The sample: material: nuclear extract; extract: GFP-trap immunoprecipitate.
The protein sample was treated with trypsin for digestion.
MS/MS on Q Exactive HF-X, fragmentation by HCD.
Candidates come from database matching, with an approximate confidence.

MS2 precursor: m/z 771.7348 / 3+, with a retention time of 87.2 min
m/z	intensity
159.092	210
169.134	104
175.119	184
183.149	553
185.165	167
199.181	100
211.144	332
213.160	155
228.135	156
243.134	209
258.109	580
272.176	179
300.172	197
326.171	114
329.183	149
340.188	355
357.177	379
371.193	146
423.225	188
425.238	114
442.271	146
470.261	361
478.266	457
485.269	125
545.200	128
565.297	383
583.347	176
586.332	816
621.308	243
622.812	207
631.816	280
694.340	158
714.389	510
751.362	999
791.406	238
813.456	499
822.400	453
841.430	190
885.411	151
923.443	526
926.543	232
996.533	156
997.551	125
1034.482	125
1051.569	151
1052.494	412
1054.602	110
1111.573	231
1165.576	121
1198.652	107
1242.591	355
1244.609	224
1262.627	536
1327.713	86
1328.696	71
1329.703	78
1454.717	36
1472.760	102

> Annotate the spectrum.
ion	m/z
y4	478.266
y5	565.297
y6	694.340
y7	751.362
y8	822.400
y9	923.443
y10	1052.494
y11	1165.576
y12	1262.627
y12^2	631.816
y14	1472.760
b3	258.109
b4	357.177
b5	470.261
b6	583.347
b8	841.430
b10	1051.569
y10-18	1034.482
y12-18	1244.609
y12-18^2	622.812
a4	329.183
int(PL-28)	183.149
int(VL-28)	185.165
int(PL)	211.144
int(VL)	213.160
int(LE)	243.134
int(EPL)	340.188

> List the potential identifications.
- GAEVLLEEPLPLETAGESPSFK (high, 99%)

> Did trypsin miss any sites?
None present.